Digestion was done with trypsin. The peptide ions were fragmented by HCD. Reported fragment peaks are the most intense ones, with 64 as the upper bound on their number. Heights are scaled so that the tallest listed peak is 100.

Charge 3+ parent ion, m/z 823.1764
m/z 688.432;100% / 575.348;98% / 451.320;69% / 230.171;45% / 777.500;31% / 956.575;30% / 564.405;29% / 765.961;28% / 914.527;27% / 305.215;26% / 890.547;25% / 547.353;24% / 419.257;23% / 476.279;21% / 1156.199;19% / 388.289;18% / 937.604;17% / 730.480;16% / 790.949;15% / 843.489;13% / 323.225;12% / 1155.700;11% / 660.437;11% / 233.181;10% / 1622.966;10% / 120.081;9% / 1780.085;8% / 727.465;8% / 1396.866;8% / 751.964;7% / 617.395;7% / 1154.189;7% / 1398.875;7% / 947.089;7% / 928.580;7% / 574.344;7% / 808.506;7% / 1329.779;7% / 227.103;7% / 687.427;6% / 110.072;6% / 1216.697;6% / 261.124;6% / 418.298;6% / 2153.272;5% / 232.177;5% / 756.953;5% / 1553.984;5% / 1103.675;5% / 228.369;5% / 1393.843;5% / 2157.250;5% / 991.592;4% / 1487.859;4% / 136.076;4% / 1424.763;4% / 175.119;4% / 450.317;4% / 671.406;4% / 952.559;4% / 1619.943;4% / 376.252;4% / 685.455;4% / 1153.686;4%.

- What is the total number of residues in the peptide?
  14 residues.

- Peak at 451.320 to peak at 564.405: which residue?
  The gap is 113.085, which matches leucine or isoleucine (L/I), residue mass 113.084.

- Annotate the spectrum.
  451.320  y1
564.405  y2
727.465  y3
937.604  y5
685.455  y6^2+
1553.984  y8
777.500  y8^2+
1780.085  y10
890.547  y10^2+
947.089  y11^2+
419.257  b1
476.279  b2
575.348  b3
688.432  b4
914.527  b6
765.961  b9^2+
952.559  b12^2+
671.406  b4-17
756.953  b9-18^2+
547.353  a3
660.437  a4
227.103  int. PE
261.124  int. PY
617.395  int. PSK(tmtpro)
730.480  int. PSK(tmtpro)L
843.489  int. PEPSK(tmtpro)
956.575  int. PEPSK(tmtpro)L
136.076  immonium Y
305.215  tag ion

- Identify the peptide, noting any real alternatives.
  (tmtpro)-NGVIPEPSK(tmtpro)LPYIK(tmtpro)
Posterior probability: 0.99

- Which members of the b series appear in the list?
  b1, b2, b3, b4, b6, b9 and b12.